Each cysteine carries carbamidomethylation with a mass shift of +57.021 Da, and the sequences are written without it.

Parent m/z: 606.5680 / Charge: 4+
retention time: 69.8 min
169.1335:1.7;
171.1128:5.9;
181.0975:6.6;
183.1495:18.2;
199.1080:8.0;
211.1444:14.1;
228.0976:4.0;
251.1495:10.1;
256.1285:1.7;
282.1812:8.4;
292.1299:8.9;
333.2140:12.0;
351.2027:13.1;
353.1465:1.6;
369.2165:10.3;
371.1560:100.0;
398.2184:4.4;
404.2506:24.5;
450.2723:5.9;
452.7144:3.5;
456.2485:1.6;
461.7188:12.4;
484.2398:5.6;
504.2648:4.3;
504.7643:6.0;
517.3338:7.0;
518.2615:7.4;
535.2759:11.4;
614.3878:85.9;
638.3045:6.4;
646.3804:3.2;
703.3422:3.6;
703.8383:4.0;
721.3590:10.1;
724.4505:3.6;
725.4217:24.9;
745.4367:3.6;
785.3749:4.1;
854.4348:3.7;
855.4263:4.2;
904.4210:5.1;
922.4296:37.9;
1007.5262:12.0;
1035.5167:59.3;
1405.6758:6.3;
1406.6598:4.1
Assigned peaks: [(371.1560, "internal-PTGD"), (614.3878, "y6"), (1035.5167, "b8"), (922.4296, "b7"), (725.4217, "y7-NH3"), (404.2506, "y4"), (183.1495, "internal-IP-CO"), (211.1444, "internal-IP"), (461.7188, "b7++"), (1007.5262, "a8"), (333.2140, "y3"), (535.2759, "b4"), (369.2165, "internal-IPTG"), (721.3590, "b5"), (251.1495, "b2"), (292.1299, "internal-YQ"), (282.1812, "internal-PIA"), (199.1080, "internal-PT"), (518.2615, "b8++"), (517.3338, "y5"), (181.0975, "internal-PT-H2O"), (1405.6758, "b12"), (171.1128, "internal-PT-CO"), (484.2398, "internal-PTGDI"), (904.4210, "b7-H2O"), (398.2184, "b3"), (703.8383, "b12++ M+1"), (703.3422, "b12++"), (452.7144, "b7-H2O++"), (256.1285, "internal-PTG")]
Proposed peptides: {"IHFHWSNIPTGDIYQPIASVK": 0.99}
PTMs: none
Molecular formula: C114H167N29O30
Calculated monoisotopic mass: 2422.2434 Da
Mass error: -0.2 ppm
Bonds covered: 11 of 20
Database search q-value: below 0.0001
Order taken from the database: I1-H2, S6-N7, P9-D12, I13-Q15, S19-K21

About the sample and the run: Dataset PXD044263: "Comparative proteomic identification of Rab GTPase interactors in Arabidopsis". Taxonomy: Arabidopsis thaliana. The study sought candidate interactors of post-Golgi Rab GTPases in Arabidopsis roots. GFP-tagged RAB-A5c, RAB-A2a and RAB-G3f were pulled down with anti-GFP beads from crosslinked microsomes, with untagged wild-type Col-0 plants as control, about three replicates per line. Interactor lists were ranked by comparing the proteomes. Recorded for this sample: strain: Col-0; material: roots; treatment: naphthyl acetic acid; dose: 5 µM; time: 3 days after treatment (17 days growth); medium: 0.3x Murashige and Skoog, 1% sucrose, liquid; extract: anti-GFP co-immunoprecipitation of crosslinked microsomes. The digest was prepared with trypsin. Acquisition instrument: Q Exactive.